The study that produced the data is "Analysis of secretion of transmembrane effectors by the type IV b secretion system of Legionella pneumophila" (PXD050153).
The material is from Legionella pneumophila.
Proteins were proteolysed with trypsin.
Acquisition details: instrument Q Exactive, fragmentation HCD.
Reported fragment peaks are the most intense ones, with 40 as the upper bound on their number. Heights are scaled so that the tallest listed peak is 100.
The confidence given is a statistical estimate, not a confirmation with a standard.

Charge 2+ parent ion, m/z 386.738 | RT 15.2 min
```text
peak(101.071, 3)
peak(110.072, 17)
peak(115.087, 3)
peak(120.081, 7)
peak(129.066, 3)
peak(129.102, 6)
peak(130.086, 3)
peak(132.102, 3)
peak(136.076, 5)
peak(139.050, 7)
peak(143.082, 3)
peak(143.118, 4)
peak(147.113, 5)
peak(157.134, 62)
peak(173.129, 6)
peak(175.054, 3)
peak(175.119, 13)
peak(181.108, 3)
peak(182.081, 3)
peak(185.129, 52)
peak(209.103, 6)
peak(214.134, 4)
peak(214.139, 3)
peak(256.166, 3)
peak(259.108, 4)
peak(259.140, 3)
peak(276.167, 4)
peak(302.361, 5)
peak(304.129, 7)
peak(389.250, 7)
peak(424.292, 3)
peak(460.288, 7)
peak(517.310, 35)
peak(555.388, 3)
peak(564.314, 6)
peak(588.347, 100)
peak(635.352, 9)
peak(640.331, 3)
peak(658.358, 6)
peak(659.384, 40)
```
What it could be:
1. LAAGALTR (99%)
PTMs: none; Calculated mass: 771.4603 Da; Matched intensity: 72%; Cleavages seen: 7 of 7; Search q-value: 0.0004; Source protein: UDP-N-acetylglucosamine 1-carboxyvinyltransferase (murA, Q5ZX85); Protein positions: 242-249; Order not fixed by the main ion series: none
Matched peaks: int AG-CO = 101.07; int AA-CO = 115.09; int AG = 129.07; int AA = 143.08; a2 = 157.13; y1 = 175.12; b2 = 185.13; b3 = 256.17; y2-NH3 = 259.14; y2 = 276.17; y3 = 389.25; y4 = 460.29; y5 = 517.31; y6 = 588.35; y7 = 659.38